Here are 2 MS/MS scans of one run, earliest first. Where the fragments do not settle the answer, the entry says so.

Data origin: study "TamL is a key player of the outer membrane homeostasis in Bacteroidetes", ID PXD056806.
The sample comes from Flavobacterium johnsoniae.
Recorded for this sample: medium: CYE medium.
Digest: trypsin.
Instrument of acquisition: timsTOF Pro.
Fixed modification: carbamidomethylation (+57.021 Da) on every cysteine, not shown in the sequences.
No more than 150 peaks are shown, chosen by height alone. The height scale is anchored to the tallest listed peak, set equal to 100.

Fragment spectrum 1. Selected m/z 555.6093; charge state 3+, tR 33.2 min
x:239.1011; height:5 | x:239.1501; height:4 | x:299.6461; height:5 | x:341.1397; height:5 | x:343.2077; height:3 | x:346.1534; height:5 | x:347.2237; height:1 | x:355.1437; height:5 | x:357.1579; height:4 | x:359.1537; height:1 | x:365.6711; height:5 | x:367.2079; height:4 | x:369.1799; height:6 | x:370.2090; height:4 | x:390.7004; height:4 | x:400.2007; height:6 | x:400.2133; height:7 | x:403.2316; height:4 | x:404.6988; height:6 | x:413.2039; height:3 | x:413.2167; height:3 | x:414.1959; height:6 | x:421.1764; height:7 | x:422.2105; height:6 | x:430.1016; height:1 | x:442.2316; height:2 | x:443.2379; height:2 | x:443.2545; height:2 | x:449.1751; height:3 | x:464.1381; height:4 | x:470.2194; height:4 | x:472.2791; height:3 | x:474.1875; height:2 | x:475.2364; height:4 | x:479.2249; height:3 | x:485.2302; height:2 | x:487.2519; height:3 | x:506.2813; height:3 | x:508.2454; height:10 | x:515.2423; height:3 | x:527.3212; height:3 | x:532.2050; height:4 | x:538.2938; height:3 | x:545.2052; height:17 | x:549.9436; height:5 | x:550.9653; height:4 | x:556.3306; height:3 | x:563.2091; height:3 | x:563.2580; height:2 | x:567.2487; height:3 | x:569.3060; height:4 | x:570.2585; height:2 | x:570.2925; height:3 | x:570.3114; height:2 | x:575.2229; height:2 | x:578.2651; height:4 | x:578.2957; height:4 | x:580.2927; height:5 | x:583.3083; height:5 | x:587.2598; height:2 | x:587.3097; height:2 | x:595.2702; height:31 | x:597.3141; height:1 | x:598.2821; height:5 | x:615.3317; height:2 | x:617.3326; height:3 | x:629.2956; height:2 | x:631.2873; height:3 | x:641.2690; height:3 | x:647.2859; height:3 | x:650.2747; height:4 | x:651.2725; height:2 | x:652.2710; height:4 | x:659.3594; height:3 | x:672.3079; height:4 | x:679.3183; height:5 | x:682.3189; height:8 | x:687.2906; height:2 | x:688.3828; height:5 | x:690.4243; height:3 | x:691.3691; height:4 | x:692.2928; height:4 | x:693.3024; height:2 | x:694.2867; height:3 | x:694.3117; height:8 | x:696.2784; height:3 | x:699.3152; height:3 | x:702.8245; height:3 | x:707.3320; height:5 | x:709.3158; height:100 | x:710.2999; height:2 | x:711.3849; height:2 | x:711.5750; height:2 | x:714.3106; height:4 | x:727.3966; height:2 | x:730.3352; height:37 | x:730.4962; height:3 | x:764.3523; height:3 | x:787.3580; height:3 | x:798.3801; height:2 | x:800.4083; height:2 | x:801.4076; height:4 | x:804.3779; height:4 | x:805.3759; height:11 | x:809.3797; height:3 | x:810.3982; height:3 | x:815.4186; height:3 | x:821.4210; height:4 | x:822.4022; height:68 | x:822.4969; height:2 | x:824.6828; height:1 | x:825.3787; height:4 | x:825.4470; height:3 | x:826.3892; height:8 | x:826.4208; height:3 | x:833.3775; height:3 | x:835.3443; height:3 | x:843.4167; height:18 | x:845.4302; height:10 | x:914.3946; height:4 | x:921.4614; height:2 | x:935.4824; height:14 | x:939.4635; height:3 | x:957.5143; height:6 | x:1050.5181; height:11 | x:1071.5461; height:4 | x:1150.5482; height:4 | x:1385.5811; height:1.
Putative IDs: no peptide assigned

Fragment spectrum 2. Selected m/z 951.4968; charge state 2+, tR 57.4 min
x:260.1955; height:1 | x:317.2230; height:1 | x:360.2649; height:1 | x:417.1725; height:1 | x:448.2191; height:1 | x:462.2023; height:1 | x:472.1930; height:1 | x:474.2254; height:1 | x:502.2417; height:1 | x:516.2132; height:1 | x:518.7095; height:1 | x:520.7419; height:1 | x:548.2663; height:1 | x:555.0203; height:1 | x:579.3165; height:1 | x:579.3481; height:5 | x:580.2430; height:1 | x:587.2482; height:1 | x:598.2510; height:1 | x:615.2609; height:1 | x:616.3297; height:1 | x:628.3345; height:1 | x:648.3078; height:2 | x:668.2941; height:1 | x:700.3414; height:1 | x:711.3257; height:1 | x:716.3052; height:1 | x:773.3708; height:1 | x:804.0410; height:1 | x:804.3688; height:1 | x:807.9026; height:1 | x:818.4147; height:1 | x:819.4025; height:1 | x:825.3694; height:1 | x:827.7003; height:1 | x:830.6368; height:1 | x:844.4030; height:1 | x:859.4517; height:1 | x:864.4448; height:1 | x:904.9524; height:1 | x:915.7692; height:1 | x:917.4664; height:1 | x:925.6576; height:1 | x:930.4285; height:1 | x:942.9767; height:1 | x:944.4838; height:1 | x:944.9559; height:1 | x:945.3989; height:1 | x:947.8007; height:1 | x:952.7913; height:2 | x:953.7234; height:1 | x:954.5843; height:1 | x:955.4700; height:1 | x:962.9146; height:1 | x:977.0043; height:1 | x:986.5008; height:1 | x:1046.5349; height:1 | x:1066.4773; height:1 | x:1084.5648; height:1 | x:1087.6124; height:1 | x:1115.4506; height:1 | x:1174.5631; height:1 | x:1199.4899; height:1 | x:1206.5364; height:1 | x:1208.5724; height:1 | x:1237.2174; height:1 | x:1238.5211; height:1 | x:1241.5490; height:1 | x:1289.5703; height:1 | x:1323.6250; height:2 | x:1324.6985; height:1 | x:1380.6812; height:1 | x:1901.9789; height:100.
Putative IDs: {"TRFNEAVQ(deam)VYNGYVLK": "45%", "TRFNEAVQVYN(deam)GYVLK": "5%", "something else": "50%"}
The site of the modification is ambiguous.
Matched peaks for the first candidate: 260.1955 = y2, 474.2254 = b8^2+, 502.2417 = b4-17, 579.3481 = y5, 648.3078 = b5, 818.4147 = b7, 930.4285 = b8-17, 942.9767 = prec-17^2+, 1046.5349 = b9, 1084.5648 = y9, 1323.6250 = b11, 1380.6812 = b12, 1901.9789 = prec